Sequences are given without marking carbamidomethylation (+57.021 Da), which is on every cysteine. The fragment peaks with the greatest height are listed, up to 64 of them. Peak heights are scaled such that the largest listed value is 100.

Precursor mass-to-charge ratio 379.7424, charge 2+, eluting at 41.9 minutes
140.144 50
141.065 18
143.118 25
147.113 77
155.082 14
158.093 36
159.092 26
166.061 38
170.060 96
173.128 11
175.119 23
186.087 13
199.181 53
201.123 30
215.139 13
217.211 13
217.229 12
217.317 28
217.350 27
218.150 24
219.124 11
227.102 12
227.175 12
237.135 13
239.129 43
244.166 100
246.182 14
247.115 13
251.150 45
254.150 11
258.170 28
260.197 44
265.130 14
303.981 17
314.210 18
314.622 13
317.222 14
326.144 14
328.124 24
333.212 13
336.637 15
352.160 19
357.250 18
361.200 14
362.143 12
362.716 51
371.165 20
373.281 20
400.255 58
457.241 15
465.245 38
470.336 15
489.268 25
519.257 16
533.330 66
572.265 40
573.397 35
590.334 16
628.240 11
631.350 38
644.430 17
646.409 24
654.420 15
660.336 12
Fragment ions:
ion	m/z
y1 +K	147.11
y2 +L	260.20
y3 +L	373.28
y5 +SI	573.40
y6 +A	644.43
b2 +NA	186.09
y6-NH3 2+	314.21
a2	158.09
Hits: {"NASILLK": "95%"}
Modified residues: none; Theoretical neutral mass: 757.4698 Da; Mass error: +0.6 ppm; Share of listed intensity explained: 15%; From protein: Ankyrin repeat and KH domain containing 1 (ANKHD1, A0AAA9SYM9); Position in protein: 1441-1447; Taxon: Bos taurus; Precursor neutral mass: 757.470 Da

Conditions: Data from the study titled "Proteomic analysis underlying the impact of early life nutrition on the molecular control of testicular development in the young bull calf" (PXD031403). The biological source of the sample is Bos taurus. Sample details: material: testes parenchyma. Digestion: trypsin. These are HCD spectra acquired on Q Exactive.